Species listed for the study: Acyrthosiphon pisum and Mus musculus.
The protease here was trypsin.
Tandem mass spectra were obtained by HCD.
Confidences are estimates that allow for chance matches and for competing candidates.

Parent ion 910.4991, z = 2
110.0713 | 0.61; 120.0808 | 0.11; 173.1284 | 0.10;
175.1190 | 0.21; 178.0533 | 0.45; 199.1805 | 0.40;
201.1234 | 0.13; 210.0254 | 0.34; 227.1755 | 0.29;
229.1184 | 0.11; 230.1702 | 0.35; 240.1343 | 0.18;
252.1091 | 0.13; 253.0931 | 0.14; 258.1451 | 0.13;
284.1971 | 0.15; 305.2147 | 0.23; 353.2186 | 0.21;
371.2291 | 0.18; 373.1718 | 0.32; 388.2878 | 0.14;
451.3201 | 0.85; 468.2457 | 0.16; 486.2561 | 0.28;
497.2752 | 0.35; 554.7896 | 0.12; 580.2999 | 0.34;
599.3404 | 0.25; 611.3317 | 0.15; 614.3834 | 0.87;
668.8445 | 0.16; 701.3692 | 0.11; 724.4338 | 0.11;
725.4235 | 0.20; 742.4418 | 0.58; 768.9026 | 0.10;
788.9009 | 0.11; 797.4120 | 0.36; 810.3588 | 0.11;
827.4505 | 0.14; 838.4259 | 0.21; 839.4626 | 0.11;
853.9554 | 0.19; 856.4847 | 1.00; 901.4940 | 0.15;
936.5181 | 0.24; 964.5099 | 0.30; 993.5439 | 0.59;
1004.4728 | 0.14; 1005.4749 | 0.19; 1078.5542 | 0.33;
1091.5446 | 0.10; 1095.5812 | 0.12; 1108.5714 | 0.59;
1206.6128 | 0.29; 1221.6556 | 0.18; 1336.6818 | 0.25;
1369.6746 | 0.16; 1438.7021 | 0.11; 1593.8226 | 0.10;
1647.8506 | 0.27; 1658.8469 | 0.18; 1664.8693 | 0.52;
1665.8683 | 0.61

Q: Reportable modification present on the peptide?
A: Yes, as follows: a TMTpro tag on K13.

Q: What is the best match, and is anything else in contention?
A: {"LLGSLDIDHNQYK[TMTpro]": 0.99}

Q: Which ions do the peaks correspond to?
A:
* 451.32 = y1
* 614.38 = y2
* 742.44 = y3
* 856.48 = y4
* 993.54 = y5
* 1108.57 = y6
* 554.79 = y6^2
* 1221.66 = y7
* 611.33 = y7^2
* 1336.68 = y8
* 668.84 = y8^2
* 768.90 = y10^2
* 1593.82 = y11
* 797.41 = y11^2
* 853.96 = y12^2
* 227.18 = b2
* 284.20 = b3
* 371.23 = b4
* 599.34 = b6
* 827.45 = b8
* 964.51 = b9
* 1078.55 = b10
* 1206.61 = b11
* 1369.67 = b12
* 724.43 = y3-18
* 839.46 = y4-17
* 1091.54 = y6-17
* 788.90 = y11-17^2
* 353.22 = b4-18
* 199.18 = a2
* 936.52 = a9
* 901.49 = prec-18^2
* 173.13 = int SL-28
* 201.12 = int SL
* 229.12 = int LD
* 240.13 = int LGS-18
* 252.11 = int HN
* 253.09 = int DH
* 258.15 = int LGS
* 373.17 = int GSLD
* 110.07 = imm H
* 305.21 = intact tag

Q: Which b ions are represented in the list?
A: b2, b3, b4, b6, b8, b9, b10, b11 and b12.

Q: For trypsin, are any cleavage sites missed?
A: None present.